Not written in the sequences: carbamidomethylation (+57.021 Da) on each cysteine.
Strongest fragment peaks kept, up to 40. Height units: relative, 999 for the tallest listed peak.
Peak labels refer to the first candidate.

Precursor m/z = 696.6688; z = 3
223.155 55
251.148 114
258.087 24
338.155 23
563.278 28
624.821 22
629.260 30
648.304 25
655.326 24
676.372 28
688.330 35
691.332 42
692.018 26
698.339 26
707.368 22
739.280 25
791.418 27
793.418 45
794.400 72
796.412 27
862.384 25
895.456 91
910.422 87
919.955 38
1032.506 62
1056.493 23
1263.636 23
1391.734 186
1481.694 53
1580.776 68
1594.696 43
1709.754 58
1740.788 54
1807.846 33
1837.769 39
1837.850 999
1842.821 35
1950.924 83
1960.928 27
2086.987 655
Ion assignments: 223.155: a2; 251.148: b2; 691.332: b13^2+; 707.368: y5; 794.400: y6; 862.384: y15-NH3^2+; 895.456: y7; 910.422: y16-H2O^2+; 1032.506: y8; 1056.493: b10; 1481.694: y13; 1580.776: y14; 1740.788: y15; 1837.850: y16; 1950.924: y17
Proposed sequence: HLPCVGSASFHTSCFRPK
Probability: 0.99
Other candidates: none found
Formula: C91H138N28O25S2; Error: +0.8 ppm; Bond coverage: 9 of 17; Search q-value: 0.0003; From protein: Keratin-associated protein 15-1 (Krtap15-1, Q9QZU5); Location: 63-80; Taxon: Mus musculus; Termini: one end was not made by the enzyme; Stretches of unproven order: G6-F10, C14-K18

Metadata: The material is from Mus musculus. Sample conditions: material: bone marrow myeloma cells; treatment: immunoprecipitation with anti-YBX1 antibody; extract: YBX1 immunoprecipitate, in-gel trypsin digest. Protein cleavage by trypsin. Acquisition: CID on Q Exactive HF.